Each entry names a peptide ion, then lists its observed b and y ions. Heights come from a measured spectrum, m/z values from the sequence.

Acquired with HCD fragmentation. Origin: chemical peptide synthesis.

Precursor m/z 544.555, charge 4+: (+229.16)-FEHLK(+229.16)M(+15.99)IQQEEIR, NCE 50
picco 175.119: 33 <y1>; picco 288.203: 29 <y2>; picco 322.174: 27 <b3++>; picco 371.899: 7 <b5+++>;
picco 377.239: 28 <b1>; picco 378.716: 3 <b4++>; picco 417.246: 7 <y3>; picco 420.911: 1 <b6+++>;
picco 506.281: 100 <b2>; picco 546.288: 6 <y4>; picco 557.345: 7 <b5++>; picco 643.340: 38 <b3>;
picco 674.347: 6 <y5>; picco 756.424: 5 <b4>; picco 802.405: 4 <y6>; picco 915.489: 2 <y7>

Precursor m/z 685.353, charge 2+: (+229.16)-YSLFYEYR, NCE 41
picco 175.119: 63 <y1>; picco 338.182: 100 <y2>; picco 393.234: 26 <b1>; picco 467.225: 6 <y3>;
picco 480.266: 43 <b2>; picco 593.350: 62 <b3>; picco 630.288: 6 <y4>; picco 740.418: 60 <b4>;
picco 777.357: 6 <y5>; picco 890.441: 4 <y6>; picco 903.481: 16 <b5>; picco 977.473: 11 <y7>;
picco 1032.524: 9 <b6>

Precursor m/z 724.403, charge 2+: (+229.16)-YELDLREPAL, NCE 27
picco 300.192: 7 <y3>; picco 393.234: 5 <b1>; picco 429.234: 1 <y4>; picco 510.290: 7 <b6++>;
picco 522.276: 5 <b2>; picco 574.811: 21 <b7++>; picco 585.336: 2 <y5>; picco 635.360: 2 <b3>;
picco 658.856: 6 <b9++>; picco 698.420: 100 <y6>; picco 750.387: 98 <b4>; picco 813.446: 2 <y7>;
picco 863.471: 1 <b5>; picco 926.531: 3 <y8>; picco 1055.573: 3 <y9>

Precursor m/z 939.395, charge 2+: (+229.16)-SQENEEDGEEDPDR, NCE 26
picco 175.119: 18 <y1>; picco 317.202: 2 <b1>; picco 387.199: 100 <y3>; picco 445.261: 2 <b2>;
picco 502.226: 5 <y4>; picco 574.303: 4 <b3>; picco 631.268: 4 <y5>; picco 688.346: 1 <b4>;
picco 817.332: 33 <y7>; picco 932.359: 4 <y8>; picco 946.432: 4 <b6>; picco 1061.458: 36 <b7>;
picco 1190.444: 1 <y10>; picco 1247.522: 5 <b9>; picco 1304.487: 3 <y11>; picco 1376.565: 7 <b10>;
picco 1433.530: 1 <y12>; picco 1491.592: 69 <b11>; picco 1703.672: 8 <b13>

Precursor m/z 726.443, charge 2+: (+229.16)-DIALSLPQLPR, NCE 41
picco 175.119: 15 <y1>; picco 272.172: 33 <y2>; picco 345.197: 100 <b1>; picco 385.256: 11 <y3>;
picco 458.281: 37 <b2>; picco 513.314: 2 <y4>; picco 529.318: 54 <b3>; picco 610.367: 35 <y5>;
picco 642.402: 39 <b4>; picco 723.451: 11 <y6>; picco 729.434: 70 <b5>; picco 810.483: 20 <y7>;
picco 842.518: 34 <b6>; picco 923.567: 16 <y8>; picco 939.571: 1 <b7>; picco 994.604: 27 <y9>;
picco 1067.630: 7 <b8>; picco 1107.688: 39 <y10>; picco 1180.714: 1 <b9>

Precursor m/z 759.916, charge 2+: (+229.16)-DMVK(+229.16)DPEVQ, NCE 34
picco 147.076: 9 <y1>; picco 246.145: 5 <y2>; picco 345.197: 30 <b1>; picco 466.786: 6 <b4++>;
picco 472.240: 4 <y4>; picco 476.238: 14 <b2>; picco 524.299: 100 <b5++>; picco 572.825: 2 <b6++>;
picco 575.306: 10 <b3>; picco 637.347: 30 <b7++>; picco 686.881: 8 <b8++>; picco 944.525: 2 <y6>;
picco 1047.591: 4 <b5>; picco 1174.634: 2 <y8>; picco 1273.686: 1 <b7>

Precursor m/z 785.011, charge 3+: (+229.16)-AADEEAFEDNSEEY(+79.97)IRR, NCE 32
picco 175.119: 23 <y1>; picco 222.656: 2 <y3++>; picco 301.207: 9 <b1>; picco 331.220: 4 <y2>;
picco 344.171: 13 <y4++>; picco 372.244: 5 <b2>; picco 444.304: 4 <y3>; picco 473.213: 5 <y6++>;
picco 487.271: 29 <b3>; picco 516.729: 11 <y7++>; picco 573.751: 60 <y8++>; picco 616.314: 22 <b4>;
picco 631.264: 20 <y9++>; picco 687.334: 12 <y4>; picco 695.785: 11 <y10++>; picco 745.357: 58 <b5>;
picco 804.838: 12 <y12++>; picco 816.394: 100 <b6>; picco 933.881: 7 <y14++>; picco 945.419: 13 <y6>;
picco 963.462: 22 <b7>; picco 1026.913: 4 <y16++>; picco 1032.451: 13 <y7>; picco 1089.957: 10 <b16++>;
picco 1092.505: 12 <b8>; picco 1146.494: 8 <y8>; picco 1207.532: 22 <b9>; picco 1261.521: 7 <y9>;
picco 1321.575: 3 <b10>; picco 1390.563: 2 <y10>